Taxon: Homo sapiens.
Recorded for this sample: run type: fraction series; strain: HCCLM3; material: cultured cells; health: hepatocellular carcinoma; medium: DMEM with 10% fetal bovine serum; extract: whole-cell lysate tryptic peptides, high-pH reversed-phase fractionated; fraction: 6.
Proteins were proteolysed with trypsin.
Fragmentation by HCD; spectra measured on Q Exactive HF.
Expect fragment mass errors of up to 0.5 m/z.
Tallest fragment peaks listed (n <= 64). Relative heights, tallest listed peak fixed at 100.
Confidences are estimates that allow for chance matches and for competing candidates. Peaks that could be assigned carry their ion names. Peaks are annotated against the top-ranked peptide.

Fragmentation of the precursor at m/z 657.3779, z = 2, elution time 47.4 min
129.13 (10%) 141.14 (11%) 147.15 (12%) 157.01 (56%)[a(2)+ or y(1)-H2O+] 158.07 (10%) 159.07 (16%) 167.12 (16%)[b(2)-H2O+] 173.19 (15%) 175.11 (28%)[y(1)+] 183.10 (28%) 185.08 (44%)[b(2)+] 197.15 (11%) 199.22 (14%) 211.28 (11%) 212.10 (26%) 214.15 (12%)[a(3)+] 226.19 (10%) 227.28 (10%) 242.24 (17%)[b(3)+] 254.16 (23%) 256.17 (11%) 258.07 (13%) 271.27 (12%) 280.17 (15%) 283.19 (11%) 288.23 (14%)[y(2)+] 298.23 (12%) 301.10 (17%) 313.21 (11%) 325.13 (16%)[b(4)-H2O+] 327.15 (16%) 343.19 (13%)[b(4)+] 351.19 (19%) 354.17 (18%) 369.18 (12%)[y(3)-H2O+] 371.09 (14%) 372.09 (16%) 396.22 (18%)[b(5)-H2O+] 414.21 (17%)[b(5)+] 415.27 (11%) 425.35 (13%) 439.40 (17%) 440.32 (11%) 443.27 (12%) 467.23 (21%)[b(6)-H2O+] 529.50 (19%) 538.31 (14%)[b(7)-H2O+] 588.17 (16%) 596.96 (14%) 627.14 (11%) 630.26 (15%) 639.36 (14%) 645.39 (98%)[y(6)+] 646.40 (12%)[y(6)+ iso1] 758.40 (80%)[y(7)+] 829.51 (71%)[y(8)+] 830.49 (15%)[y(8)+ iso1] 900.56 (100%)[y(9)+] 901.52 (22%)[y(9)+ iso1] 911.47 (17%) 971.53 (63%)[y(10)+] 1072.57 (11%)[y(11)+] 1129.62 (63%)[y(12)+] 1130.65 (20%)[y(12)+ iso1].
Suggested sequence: ALGTAAALGSNVIR (confidence 0.99)
Modified residues: none | Calculated mass: 1312.7463 Da | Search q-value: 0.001 | Source protein: Melanophilin (MLPH, Q9BV36) | Protein positions: 286-299 | Termini: one end was not made by the enzyme | Stretches of unproven order: A1-L2, G9-V12